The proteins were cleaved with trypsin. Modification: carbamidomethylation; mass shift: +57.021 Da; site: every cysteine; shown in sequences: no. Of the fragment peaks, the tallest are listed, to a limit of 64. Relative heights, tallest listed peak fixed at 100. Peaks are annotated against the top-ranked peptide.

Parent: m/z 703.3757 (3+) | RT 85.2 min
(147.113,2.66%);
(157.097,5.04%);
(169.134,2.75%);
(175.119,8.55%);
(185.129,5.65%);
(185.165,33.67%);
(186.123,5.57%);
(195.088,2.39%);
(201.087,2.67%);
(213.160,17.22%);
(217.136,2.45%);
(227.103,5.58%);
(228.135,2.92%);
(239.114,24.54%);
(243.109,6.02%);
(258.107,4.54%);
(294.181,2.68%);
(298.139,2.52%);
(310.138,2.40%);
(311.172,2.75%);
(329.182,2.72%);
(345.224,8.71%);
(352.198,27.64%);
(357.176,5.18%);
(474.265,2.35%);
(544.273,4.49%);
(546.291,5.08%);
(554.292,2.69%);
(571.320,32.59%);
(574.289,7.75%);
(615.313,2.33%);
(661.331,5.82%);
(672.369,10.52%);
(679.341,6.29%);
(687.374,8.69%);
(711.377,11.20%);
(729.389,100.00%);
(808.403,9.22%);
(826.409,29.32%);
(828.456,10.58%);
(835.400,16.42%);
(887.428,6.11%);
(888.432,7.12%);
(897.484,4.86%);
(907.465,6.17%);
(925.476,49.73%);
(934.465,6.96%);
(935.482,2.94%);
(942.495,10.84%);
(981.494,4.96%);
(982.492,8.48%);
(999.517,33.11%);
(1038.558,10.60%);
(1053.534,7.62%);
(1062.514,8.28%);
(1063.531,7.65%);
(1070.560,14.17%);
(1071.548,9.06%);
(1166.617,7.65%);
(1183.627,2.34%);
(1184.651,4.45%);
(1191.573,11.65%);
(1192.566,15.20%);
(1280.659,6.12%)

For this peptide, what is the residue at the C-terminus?
That is arginine (R).

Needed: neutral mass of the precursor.
Result 2107.105 Da; calc: (m/z − 1.00728) × 3.

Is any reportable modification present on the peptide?
No.

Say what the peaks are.
mz,ion
157.10,int. VG
175.12,y1
185.13,int. IA
201.09,int. EA
227.10,int. PE
239.11,b2
243.11,int. AGN
298.14,int. PEA
345.22,y3
352.20,b3
474.27,y4
546.29,b10-18^2+
554.29,y5-17
571.32,y5
574.29,int. PETFV
661.33,b6-18
672.37,y6
679.34,b6
687.37,int. PETFVI
711.38,y7-18
729.39,y7
808.40,b7-18
826.41,b7
828.46,y8
897.48,a8
907.47,b8-18
925.48,b8
942.50,y9
982.49,y10-17
999.52,y10
1038.56,b9
1053.53,y11-17
1070.56,y11
1166.62,b11
1183.63,y12
1280.66,b12

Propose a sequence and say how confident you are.
1. THLPETFVIAGNVGTPEAVR (confidence 99%)
Likely co-fragmented peptide: IVEGAVGYASYFK, charge 2, m/z 702.36; its peaks: y1 147.11, b2 213.16, y2 294.18, y4 544.27, y5 615.31, y7 835.40, y8 934.47, y11 1191.57